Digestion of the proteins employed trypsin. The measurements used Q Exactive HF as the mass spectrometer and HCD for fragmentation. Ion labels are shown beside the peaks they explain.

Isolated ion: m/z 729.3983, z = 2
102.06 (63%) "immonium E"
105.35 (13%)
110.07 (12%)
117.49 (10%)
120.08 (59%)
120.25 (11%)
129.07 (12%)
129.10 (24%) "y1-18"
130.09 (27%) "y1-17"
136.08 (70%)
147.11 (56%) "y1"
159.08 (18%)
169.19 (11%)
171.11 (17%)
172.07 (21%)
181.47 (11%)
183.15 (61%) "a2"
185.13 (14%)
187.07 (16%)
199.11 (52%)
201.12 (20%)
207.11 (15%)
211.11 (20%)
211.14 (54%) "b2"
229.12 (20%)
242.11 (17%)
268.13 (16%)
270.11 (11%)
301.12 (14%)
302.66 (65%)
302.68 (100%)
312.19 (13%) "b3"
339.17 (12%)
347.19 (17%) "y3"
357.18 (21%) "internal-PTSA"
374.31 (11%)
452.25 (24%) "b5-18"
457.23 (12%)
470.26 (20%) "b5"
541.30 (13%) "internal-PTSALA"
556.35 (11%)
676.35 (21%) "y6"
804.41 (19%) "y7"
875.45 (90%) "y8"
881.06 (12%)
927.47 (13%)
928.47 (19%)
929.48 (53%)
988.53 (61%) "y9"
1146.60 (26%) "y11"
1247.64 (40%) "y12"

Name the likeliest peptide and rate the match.
LPTSALAQSELAEK
How sure: confident, 99%

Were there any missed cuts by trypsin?
No.

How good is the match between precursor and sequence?
The calculated m/z equals 729.3959; accordingly, the error equals +3.2 ppm.

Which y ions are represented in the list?
y1, y3, y6, y7, y8, y9, y11 and y12.

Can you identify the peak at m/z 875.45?
The peak at m/z 875.45 comes from y8, that is, the last 8 residues (AQSELAEK), charge 1+.